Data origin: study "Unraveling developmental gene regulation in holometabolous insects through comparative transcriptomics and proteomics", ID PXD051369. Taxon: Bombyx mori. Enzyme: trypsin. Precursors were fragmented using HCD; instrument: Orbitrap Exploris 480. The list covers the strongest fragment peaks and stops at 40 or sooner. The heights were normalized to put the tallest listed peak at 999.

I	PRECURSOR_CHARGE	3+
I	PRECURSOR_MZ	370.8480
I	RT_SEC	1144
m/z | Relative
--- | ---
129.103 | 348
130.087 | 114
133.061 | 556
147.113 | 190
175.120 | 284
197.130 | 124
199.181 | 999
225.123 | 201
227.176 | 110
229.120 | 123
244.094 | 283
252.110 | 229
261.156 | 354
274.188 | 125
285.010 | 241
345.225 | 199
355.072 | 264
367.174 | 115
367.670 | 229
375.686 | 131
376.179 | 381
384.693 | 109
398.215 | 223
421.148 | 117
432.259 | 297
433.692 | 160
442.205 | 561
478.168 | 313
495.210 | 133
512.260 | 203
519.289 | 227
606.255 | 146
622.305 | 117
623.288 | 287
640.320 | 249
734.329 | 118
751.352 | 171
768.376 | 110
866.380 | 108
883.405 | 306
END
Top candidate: QDHGGPSSAVR
ID confidence: secure, 99%
PTMs: none
Formula: C44H71N17O17
Mass error: +0.7 ppm
Cleavages seen: 6 of 10
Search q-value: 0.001
Annotation: y1+ at 175.120, y2+ at 274.188, y3+ at 345.225, y4+ at 432.259, y5+ at 519.289, b2+ at 244.094, b4-NH3+ at 421.148, b5-NH3+ at 478.168
Probable co-eluting peptide: LIDQQNHNK, charge 3, m/z 370.53; its peaks: y1+ at 147.113, b2+ at 227.176, y2+ at 261.156, y3+ at 398.215, y4+ at 512.260, y5+ at 640.320, y6+ at 768.376, y7+ at 883.405